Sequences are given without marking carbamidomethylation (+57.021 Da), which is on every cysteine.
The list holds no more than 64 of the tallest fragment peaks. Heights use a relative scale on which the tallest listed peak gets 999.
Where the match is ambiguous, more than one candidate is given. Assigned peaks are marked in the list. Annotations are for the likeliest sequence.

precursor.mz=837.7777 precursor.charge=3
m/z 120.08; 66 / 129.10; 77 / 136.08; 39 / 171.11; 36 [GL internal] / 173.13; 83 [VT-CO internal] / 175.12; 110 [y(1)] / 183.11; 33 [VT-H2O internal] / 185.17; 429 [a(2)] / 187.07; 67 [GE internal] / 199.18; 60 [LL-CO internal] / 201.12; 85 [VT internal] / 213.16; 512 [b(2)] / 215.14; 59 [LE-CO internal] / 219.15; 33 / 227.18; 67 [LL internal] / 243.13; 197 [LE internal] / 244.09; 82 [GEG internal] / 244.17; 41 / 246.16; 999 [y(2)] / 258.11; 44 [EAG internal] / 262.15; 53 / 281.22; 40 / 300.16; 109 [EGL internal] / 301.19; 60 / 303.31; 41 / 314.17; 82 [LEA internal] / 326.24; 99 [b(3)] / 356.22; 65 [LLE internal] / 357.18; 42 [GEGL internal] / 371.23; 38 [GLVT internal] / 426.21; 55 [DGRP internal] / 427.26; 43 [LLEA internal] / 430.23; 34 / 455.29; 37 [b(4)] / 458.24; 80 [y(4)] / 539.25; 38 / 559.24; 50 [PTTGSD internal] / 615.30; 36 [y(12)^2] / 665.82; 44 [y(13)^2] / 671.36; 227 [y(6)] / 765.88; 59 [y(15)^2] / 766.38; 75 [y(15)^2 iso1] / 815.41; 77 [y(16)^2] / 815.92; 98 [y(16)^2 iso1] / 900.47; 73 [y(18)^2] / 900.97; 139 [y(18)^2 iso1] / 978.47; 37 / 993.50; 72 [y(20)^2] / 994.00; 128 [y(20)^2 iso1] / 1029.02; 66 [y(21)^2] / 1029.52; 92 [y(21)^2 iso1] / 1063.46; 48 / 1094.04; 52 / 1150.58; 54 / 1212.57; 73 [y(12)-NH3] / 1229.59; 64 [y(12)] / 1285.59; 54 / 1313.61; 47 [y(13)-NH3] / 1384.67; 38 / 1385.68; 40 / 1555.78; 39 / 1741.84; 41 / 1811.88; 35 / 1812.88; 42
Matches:
* VLLEAGEGLVTVTPTTGSDGRPDAR (99%)
Formula: C106H179N31O39 | Monoisotopic mass: 2510.2976 Da | Precursor error: +5.4 ppm | Cleavages seen: 13 of 24 | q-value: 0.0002 | Neutral mass: 2510.311 Da

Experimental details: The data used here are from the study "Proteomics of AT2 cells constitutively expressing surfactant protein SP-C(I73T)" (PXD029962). Material from Mus musculus was analysed. Conditions of this sample: strain: C57BL/6J; material: isolated lung alveolar type 2 cells; genotype: Sftpc I73T knock-in (I73T/CreERT). Proteolysis was carried out with trypsin. Fragmentation: HCD; instrument: Q Exactive HF.